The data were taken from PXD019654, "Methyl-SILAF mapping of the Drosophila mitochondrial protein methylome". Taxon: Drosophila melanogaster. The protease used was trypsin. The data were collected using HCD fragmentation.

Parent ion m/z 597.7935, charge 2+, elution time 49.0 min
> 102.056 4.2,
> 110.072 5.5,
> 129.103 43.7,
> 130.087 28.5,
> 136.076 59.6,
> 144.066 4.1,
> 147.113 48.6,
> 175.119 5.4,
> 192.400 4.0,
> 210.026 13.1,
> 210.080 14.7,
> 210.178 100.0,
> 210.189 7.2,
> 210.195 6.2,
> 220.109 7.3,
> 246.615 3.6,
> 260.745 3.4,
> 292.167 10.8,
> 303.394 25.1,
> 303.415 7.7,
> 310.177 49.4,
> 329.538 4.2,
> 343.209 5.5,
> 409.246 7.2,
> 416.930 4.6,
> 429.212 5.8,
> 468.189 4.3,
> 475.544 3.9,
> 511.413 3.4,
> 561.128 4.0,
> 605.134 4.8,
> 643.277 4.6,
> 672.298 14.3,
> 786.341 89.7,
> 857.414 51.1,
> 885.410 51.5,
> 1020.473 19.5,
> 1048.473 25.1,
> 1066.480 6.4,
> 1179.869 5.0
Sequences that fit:
1) [Acetyl]-TERENNVYK (prob. 99%)
PTMs: acetylation on the N-terminus
Calculated mass: 1193.5677 Da
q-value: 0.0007
Stretches of unproven order: E2-R3, E4-N5
Fragment annotation:
> 102.056 4.2 (imm E),
> 110.072 5.5 (unknown),
> 129.103 43.7 (y1-H2O),
> 130.087 28.5 (y1-NH3),
> 136.076 59.6 (imm Y),
> 144.066 4.1 (b1),
> 147.113 48.6 (y1),
> 175.119 5.4 (unknown),
> 192.400 4.0 (unknown),
> 210.026 13.1 (unknown),
> 210.080 14.7 (unknown),
> 210.178 100.0 (unknown),
> 210.189 7.2 (unknown),
> 210.195 6.2 (unknown),
> 220.109 7.3 (unknown),
> 246.615 3.6 (unknown),
> 260.745 3.4 (unknown),
> 292.167 10.8 (y2-H2O),
> 303.394 25.1 (unknown),
> 303.415 7.7 (unknown),
> 310.177 49.4 (y2),
> 329.538 4.2 (unknown),
> 343.209 5.5 (unknown),
> 409.246 7.2 (y3),
> 416.930 4.6 (unknown),
> 429.212 5.8 (b3),
> 468.189 4.3 (unknown),
> 475.544 3.9 (unknown),
> 511.413 3.4 (unknown),
> 561.128 4.0 (unknown),
> 605.134 4.8 (unknown),
> 643.277 4.6 (unknown),
> 672.298 14.3 (b5),
> 786.341 89.7 (b6),
> 857.414 51.1 (a7),
> 885.410 51.5 (b7),
> 1020.473 19.5 (a8),
> 1048.473 25.1 (b8),
> 1066.480 6.4 (unknown),
> 1179.869 5.0 (unknown)